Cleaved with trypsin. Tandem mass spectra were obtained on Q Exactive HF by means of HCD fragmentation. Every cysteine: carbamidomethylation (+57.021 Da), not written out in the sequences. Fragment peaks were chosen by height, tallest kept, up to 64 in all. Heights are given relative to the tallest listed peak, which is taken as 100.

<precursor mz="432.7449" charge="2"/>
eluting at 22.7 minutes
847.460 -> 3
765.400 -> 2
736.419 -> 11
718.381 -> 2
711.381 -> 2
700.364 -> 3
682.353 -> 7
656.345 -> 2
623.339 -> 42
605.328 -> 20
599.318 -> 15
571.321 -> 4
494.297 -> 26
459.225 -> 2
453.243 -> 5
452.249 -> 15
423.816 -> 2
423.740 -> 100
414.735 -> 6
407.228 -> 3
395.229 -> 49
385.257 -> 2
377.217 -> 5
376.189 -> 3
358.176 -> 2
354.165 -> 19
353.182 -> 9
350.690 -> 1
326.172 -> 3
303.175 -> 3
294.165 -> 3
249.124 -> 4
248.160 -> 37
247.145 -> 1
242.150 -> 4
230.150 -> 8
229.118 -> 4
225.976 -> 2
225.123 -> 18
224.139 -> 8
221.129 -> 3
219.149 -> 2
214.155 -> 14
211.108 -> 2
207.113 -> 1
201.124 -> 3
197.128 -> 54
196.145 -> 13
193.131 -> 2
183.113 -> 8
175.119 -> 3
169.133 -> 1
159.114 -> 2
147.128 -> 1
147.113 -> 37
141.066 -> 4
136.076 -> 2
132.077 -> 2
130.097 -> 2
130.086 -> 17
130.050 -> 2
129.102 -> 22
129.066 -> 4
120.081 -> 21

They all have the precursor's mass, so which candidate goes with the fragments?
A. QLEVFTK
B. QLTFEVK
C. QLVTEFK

A, QLEVFTK. Tally of matched b and y ions: 8 for A, 5 for B and 5 for C.

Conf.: almost certain, 99%
What each peak is:
y1	147.113
y2	248.160
y3	395.229
y4	494.297
y5	623.339
y6	736.419
b2	242.150
b6	718.381
y1-H2O	129.102
y1-NH3	130.086
y2-H2O	230.150
y3-H2O	377.217
y5-H2O	605.328
b2-H2O	224.139
b2-NH3	225.123
b3-H2O	353.182
b3-NH3	354.165
b4-H2O	452.249
b5-H2O	599.318
b6-H2O	700.364
a2	214.155
parent-H2O^2	423.740
internal-EV-CO	201.124
internal-EV-H2O	211.108
internal-VF-CO	219.149
internal-FT-CO	221.129
internal-EV	229.118
internal-VF	247.145
internal-FT	249.124
internal-EVF-H2O	358.176
internal-EVF	376.189
immonium F	120.081